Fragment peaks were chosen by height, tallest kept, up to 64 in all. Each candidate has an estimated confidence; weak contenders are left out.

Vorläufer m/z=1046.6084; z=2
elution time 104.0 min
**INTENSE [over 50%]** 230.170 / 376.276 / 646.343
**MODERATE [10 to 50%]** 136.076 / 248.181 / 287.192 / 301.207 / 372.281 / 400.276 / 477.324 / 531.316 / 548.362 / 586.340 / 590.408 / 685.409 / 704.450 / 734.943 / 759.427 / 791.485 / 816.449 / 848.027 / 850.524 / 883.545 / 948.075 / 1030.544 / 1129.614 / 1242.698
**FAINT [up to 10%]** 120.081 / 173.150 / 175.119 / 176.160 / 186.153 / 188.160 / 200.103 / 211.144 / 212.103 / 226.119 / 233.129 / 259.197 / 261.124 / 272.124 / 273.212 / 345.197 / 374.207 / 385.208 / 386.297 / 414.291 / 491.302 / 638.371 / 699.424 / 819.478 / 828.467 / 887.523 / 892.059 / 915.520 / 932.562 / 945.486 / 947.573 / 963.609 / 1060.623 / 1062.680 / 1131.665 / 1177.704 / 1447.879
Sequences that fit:
- [+229.1629]-GIMDLGVDVLPYLTK[+229.1629] (high)
Formula: C91[13C]8H164N18[15N]2O26S | Calculated mass: 2091.2055 Da | Intensity explained: 65% | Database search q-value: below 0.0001
Identified fragments: imm. Y = 136.08, int(LP) = 211.14, intact tag = 230.17, int(PY-CO) = 233.13, a1 = 259.20, int(PY) = 261.12, int(GVD) = 272.12, b1 = 287.19, a2 = 372.28, int(LPY) = 374.21, y1 = 376.28, int(DLGV) = 385.21, b2 = 400.28, y2 = 477.32, b3 = 531.32, y3 = 590.41, b4 = 646.34, b5 = 759.43, b6 = 816.45, y5 = 850.52, a7 = 887.52, b7 = 915.52, y6 = 963.61, b8 = 1030.54, y7 = 1062.68, b9 = 1129.61, y8 = 1177.70, b10 = 1242.70

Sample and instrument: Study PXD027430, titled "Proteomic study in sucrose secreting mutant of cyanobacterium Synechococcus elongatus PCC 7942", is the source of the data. The material is from Synechococcus elongatus PCC 7942 = FACHB-805. Experimental condition: strain: PCC 7942. Digestion enzyme: trypsin. Which instrument? Q Exactive HF.